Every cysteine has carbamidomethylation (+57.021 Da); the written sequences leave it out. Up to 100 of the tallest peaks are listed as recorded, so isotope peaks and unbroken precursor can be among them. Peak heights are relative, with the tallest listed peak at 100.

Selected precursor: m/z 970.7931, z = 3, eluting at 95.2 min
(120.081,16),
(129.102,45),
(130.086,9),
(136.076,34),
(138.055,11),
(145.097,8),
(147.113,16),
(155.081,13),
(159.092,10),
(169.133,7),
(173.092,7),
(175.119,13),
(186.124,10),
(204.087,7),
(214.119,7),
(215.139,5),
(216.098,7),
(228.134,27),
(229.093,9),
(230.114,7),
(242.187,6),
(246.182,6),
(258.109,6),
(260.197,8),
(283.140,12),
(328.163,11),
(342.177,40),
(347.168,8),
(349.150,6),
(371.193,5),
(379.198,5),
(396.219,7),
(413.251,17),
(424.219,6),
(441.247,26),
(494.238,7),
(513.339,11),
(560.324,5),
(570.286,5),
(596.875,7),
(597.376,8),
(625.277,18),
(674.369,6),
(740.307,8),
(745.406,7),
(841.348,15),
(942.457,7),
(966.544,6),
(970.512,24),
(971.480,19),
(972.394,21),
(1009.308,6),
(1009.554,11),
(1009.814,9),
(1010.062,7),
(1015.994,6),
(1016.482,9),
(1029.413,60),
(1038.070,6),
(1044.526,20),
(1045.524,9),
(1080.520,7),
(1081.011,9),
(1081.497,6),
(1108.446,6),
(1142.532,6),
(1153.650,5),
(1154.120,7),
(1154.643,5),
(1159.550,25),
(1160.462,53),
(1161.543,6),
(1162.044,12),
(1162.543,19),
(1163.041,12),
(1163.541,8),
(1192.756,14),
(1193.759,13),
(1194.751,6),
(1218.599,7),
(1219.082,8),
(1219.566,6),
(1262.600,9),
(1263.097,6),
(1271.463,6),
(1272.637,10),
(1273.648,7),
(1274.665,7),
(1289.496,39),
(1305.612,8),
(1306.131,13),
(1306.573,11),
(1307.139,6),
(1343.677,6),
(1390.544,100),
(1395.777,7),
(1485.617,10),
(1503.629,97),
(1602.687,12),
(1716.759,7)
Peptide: unknown
Precursor neutral mass: 2909.357 Da

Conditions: Taxonomy: Dicentrarchus labrax. Serum proteins run briefly into SDS-PAGE, excised as a single band, trypsin digested; peptides separated by reverse-phase nanoLC (Vanquish Neo) and analysed label-free on an Orbitrap Exploris 480. Recorded for this sample: material: blood serum. Digestion protease: trypsin. Data were collected on Orbitrap Exploris 480.